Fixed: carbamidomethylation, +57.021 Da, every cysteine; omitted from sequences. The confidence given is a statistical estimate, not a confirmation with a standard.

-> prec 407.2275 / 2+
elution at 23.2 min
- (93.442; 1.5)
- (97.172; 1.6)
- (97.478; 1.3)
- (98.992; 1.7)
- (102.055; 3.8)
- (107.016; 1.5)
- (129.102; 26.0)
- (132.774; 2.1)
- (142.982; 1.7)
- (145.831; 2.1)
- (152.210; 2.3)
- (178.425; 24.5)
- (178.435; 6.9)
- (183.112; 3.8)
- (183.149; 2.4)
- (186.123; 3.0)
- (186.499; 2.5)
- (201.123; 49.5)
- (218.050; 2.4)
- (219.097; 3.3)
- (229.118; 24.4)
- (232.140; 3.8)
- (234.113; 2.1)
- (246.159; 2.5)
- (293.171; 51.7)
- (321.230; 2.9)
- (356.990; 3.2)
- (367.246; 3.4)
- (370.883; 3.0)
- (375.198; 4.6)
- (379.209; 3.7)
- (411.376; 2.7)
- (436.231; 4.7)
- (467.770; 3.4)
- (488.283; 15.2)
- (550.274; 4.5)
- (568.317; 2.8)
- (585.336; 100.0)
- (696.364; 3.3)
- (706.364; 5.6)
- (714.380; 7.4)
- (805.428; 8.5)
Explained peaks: 219.097 -> y2 +AE; 375.198 -> y3 +R; 488.283 -> y4 +L; 585.336 -> y5 +P; 293.171 -> y5++; 714.380 -> y6 +E; 229.118 -> b2 +VE; 696.364 -> y6-H2O; 201.123 -> a2; 367.246 -> int. PLR; 102.055 -> Imm-E
Candidate: VEPLRAE 99%
Formula: C35H60N10O12
Precursor error: +1.5 ppm
Share of listed intensity explained: 65%
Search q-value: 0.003
Species: Homo sapiens
Stretches of unproven order: A6-E7

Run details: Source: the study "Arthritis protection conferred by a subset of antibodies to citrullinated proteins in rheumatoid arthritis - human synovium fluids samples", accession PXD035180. Organism(s): Homo sapiens. Experimental condition: material: synovial fluid, immunoprecipitated; clinical group: rheumatoid arthritis. Protease used: trypsin. Recorded with HCD fragmentation (instrument: Orbitrap Fusion Lumos).